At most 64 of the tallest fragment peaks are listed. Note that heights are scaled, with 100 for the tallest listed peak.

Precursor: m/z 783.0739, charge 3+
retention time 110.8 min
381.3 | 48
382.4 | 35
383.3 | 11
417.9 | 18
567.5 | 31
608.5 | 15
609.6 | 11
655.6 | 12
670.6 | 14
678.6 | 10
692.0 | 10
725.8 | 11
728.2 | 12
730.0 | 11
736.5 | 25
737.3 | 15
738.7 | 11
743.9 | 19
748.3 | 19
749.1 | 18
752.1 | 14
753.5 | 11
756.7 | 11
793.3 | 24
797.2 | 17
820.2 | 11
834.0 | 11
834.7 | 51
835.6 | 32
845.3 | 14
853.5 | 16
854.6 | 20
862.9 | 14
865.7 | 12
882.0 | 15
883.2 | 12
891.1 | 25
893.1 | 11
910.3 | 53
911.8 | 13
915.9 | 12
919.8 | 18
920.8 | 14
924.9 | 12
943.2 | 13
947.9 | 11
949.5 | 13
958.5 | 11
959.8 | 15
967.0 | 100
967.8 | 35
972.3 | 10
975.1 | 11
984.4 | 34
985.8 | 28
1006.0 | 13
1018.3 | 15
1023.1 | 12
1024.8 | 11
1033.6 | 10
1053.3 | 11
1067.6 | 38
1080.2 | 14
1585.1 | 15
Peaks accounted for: [(381.3, "y3+"), (567.5, "y5+"), (834.7, "y8+"), (417.9, "y8++"), (797.2, "y14++"), (853.5, "y15++"), (910.3, "y16++"), (967.0, "y17++"), (1023.1, "y18++"), (1080.2, "y19++"), (911.8, "b8+"), (1024.8, "b9+"), (1585.1, "b14+"), (793.3, "b14++"), (891.1, "b16++"), (919.8, "b17++"), (984.4, "b18++"), (738.7, "b7-NH3+"), (975.1, "b18-H2O++"), (835.6, "y8+ isotope")]
First choice: TSNILILRIDDMQAPVGEPQH
Confidence: confident, 99%
Mods: none | Chemical formula: C101H167N29O33S | Calculated mass: 2346.2002 Da | Bond coverage: 13 of 20 | Order not shown by the fragments: T1-S2, D10-Q13, P15-V16, P19-H21

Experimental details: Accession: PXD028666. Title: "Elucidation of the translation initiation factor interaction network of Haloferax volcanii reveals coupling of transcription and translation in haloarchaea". The sample was obtained from Haloferax volcanii. Nickel-chelating Sepharose affinity eluates dialyzed, trypsin digested, C18 desalted; nanoLC on 50 cm C18 column, Orbitrap Velos Pro, data-dependent CID or HCD MS/MS; Proteome Discoverer SEQUEST search. Conditions of this sample: material: cytoplasmic extract, nickel affinity eluate; extract: His6-tag co-affinity isolation, tryptic digest. Enzyme used for proteolysis: trypsin. Fragment spectra were generated by CID and measured on LTQ Orbitrap Velos. Fragment m/z values are accurate only to about 0.5.